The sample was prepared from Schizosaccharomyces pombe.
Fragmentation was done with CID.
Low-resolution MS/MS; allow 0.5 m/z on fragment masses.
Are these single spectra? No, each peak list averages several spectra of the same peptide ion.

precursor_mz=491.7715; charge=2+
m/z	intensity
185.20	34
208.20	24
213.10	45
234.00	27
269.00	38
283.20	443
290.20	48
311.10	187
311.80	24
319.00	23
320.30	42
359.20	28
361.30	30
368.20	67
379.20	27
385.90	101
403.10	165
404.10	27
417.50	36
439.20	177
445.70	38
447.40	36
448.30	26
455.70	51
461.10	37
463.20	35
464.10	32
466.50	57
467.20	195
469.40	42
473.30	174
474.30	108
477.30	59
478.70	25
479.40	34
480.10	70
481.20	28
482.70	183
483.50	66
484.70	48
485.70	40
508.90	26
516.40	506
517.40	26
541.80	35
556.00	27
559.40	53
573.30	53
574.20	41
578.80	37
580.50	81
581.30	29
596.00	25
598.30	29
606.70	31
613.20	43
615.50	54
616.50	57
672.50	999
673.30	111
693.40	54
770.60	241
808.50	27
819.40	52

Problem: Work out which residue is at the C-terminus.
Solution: Arginine (R).

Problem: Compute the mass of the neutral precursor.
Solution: The expression (m/z − 1.00728) × 2 evaluates to 981.528 Da.

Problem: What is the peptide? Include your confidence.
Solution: YFGVLLDR [99%]

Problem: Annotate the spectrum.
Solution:
ion	m/z
a2	283.20
y2	290.20
b2	311.10
b3	368.20
y3	403.10
y3 M+1	404.10
a4	439.20
b4	467.20
precursor-H2O²⁺	482.70
y4	516.40
y4 M+1	517.40
b5	580.50
y5	615.50
y6	672.50
b6	693.40
b7	808.50
y7	819.40

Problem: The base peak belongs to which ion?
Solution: m/z 672.50: y6, the last 6 residues (GVLLDR), charge 1+.

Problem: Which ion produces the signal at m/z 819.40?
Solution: The annotation at m/z 819.40 is y7, which stands for the last 7 residues (FGVLLDR), charge 1+.